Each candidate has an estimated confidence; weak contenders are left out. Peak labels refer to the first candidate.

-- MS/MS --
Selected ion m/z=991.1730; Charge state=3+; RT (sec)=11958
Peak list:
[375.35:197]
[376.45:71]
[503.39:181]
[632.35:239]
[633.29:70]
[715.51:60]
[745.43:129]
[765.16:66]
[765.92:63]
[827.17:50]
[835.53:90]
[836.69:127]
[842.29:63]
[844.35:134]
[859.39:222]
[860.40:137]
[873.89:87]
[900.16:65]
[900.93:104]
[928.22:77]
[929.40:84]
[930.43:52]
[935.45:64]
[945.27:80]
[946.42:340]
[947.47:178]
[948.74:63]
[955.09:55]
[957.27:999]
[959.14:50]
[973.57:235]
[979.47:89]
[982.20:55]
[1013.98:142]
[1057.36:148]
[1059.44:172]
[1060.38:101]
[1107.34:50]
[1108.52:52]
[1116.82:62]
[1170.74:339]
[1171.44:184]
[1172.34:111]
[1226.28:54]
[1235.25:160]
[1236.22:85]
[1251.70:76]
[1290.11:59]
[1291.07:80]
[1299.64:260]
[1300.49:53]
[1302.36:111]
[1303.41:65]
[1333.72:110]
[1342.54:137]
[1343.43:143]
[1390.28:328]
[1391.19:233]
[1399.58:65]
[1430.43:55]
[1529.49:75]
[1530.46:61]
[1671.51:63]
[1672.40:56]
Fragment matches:
375.35  y3 +SLR
503.39  y4 +Q
632.35  y5 +E
745.43  y6 +L
859.39  y7 +N
946.42  y8 +S
1059.44  y9 +L
835.53  y15(2+)
844.35  b7
945.27  b8 +T
1302.36  b11 +QTQ
1529.49  b13 +QV
836.69  b15(2+) +AA
957.27  b17(2+) +QL
1057.36  b19(2+) +LS
1170.74  b21(2+) +NL
1235.25  b22(2+) +E
1342.54  b24(2+) +QS
842.29  y7-NH3
929.40  y8-NH3
1226.28  b22-H2O(2+)
1290.11  b23-H2O(2+)
1333.72  b24-H2O(2+)
1390.28  b25-H2O(2+)
1013.98  y18(2+) or b18(2+)
1299.64  b23(2+) or y23-H2O(2+)
376.45  y3 13C
633.29  y5 13C
860.40  y7 13C
930.43  y8-NH3 13C
947.47  y8 13C
1060.38  y9 13C
1303.41  b11 13C
1530.46  b13 13C
Possible identities:
1. LLEDPM[Oxidation]ETQTQQVAAQLLSNLEQSLR	fairly confident, 90%
2. LLEDP[Oxidation]METQTQQVAAQLLSNLEQSLR	doubtful, 10%
Localization is not certain.
PTMs: oxidation on M6 | Chemical formula: C125H211N35O46S | Calculated monoisotopic mass: 2970.4968 Da | Intensity explained: 69% | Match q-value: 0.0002 | Observed mass: 2970.497 Da

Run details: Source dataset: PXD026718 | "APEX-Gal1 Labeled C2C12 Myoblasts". Sample organism: Mus musculus. Conditions of this sample: strain: C2C12; material: myoblast cells; treatment: APEX-galectin-1 proximity labeling; extract: streptavidin enrichment of biotinylated proteins. Proteins were cut into peptides with trypsin. The fragmentation method was CID, and the measurements were made on Orbitrap Fusion. Low-resolution MS/MS; allow 0.5 m/z on fragment masses.